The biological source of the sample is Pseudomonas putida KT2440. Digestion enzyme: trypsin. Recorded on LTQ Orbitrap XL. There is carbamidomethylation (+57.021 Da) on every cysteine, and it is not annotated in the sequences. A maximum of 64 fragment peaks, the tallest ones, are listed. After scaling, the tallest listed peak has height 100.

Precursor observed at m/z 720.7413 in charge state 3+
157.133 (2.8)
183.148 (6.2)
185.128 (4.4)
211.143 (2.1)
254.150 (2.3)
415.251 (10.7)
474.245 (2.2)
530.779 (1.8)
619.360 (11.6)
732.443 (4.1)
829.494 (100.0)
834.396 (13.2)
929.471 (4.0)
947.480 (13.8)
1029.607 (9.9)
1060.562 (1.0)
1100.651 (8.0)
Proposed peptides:
1. LASQYGVDLLASLPLSMLIR, probability 90%
Mods: none | Molecular formula: C98H166N24O28S | Monoisotopic mass: 2159.2024 Da | Error: -0.2 ppm | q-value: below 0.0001 | From protein: Iron-sulfur cluster carrier protein (mrp, Q88NV6) | Protein's organism: Pseudomonas putida | Observed mass: 2159.202 Da
Fragment assignments: 157.133 = a2; 183.148 = internal LP-CO; 185.128 = b2; 211.143 = internal LP; 254.150 = b3-H2O; 415.251 = y7++; 619.360 = y5; 732.443 = y6; 829.494 = y7; 834.396 = b8; 929.471 = b9-H2O; 947.480 = b9; 1029.607 = y9; 1060.562 = b10; 1100.651 = y10